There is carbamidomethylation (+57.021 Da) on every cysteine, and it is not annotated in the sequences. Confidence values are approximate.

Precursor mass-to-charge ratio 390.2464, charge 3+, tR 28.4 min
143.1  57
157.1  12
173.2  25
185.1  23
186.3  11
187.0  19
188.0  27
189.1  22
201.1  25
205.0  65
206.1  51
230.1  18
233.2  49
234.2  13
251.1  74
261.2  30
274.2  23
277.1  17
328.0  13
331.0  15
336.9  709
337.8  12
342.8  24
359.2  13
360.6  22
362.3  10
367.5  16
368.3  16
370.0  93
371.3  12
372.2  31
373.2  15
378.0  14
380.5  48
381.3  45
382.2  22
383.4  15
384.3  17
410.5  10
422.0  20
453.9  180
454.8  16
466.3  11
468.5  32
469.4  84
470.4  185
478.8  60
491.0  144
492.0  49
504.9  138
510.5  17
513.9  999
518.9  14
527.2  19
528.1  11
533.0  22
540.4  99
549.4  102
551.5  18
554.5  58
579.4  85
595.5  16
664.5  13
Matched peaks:
422.0,y7 2+
513.9,y9 2+
549.4,y10 2+
143.1,b2
469.4,y4-H2O
504.9,y9-H2O 2+
336.9,y9-H2O 3+
540.4,y10-H2O 2+
470.4,y8 2+ or y4-NH3
Proposed peptide: AASPIIEKVLK, high, 95%
Modified residues: none
Chemical formula: C54H97N13O15
Monoisotopic mass: 1167.7227 Da
Intensity explained: 58%
Organism: Bacillus subtilis
Measured neutral mass: 1167.717 Da

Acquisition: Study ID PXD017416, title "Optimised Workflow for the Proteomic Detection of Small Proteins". Material from Bacillus subtilis subsp. subtilis str. 168 was analysed. Digestion enzyme: trypsin. Precursor fragmentation: CID. Fragment tolerance: 0.5 m/z.